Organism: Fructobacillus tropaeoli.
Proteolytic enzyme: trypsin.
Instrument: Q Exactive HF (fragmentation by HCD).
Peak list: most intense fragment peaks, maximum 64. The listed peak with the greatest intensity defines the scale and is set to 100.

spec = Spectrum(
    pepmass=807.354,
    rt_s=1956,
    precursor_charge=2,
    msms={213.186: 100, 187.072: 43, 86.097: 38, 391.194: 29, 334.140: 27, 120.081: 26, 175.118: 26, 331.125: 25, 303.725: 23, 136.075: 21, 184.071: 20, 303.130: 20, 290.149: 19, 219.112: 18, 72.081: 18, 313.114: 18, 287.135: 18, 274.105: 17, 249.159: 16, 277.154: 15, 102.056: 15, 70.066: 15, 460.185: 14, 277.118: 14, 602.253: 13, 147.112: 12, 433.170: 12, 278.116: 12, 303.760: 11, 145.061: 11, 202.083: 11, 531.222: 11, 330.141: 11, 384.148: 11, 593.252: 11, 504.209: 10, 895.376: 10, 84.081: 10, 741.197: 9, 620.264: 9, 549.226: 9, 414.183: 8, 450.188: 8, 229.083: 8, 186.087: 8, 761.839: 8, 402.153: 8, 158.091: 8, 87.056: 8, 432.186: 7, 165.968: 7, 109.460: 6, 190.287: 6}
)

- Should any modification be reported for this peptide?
  No modifications to list.

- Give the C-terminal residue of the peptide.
  Arginine, i.e. R.

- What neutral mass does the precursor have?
  That works out to 1612.693 Da: (m/z − 1.00728) × 2.

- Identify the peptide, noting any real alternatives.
  GSGEFAAVSSQSDSER (99%)

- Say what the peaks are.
  72.081 imm V, 102.056 imm E, 120.081 imm F, 145.061 b2, 158.091 y1-NH3, 175.118 y1, 184.071 b3-H2O, 202.083 b3, 274.105 internal SGE, 287.135 y2-NH3, 290.149 internal FAA, 303.130 a4, 313.114 b4-H2O, 331.125 b4, 334.140 internal GEF, 391.194 y3, 460.185 b5-H2O, 531.222 b6-H2O, 549.226 b6, 593.252 y5, 602.253 b7-H2O, 620.264 b7, 895.376 y8

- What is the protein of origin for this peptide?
  Integral membrane protein (FTRO_0031450, A0A3F3HFC2), residues 75 to 90; it is shared, with other genes numbering 1.